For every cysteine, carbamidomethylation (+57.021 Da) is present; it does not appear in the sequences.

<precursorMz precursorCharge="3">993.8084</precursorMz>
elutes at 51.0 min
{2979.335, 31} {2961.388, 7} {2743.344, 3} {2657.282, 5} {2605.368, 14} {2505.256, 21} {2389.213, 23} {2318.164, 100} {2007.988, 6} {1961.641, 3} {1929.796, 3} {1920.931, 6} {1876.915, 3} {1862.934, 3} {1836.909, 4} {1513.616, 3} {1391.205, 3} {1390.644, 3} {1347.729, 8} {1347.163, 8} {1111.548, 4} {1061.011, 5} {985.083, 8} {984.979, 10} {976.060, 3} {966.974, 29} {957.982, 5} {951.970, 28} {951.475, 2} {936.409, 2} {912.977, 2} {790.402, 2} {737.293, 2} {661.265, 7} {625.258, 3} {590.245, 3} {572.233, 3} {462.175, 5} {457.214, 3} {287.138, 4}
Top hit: GAASSTDAPTLSGAALSSERPFDATDTINR - probable
Mods: none | Molecular formula: C123H199N37O49 | Monoisotopic mass: 2978.4217 Da | Precursor mass error: -6.2 ppm | Explained intensity: 24% | Bonds covered: 9 of 29 | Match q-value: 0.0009 | Protein: Late embryogenesis abundant protein, LEA-18 (LOC107913263, A0A1U8K9G0) | Protein's organism: Gossypium hirsutum | Residues whose order the peaks leave open: G1-A3, S5-T6, A8-P9, G13-D23, A24-R30
What each peak is: 287.138 b4, 572.233 b7-18, 590.245 b7, 790.402 y7, 951.970 y18-18^2, 1061.011 y20^2, 1111.548 y21^2, 1347.163 y26^2, 1390.644 y27^2, 1920.931 y18, 2007.988 y19, 2505.256 y24

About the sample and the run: Sample: Gossypium hirsutum. Sample details: material: cottonseed meal protein isolate; treatment: gossypol removal (phosphoric acid in ethanol). The protein sample was treated with trypsin for digestion. Mass spectrometer used: TripleTOF 6600.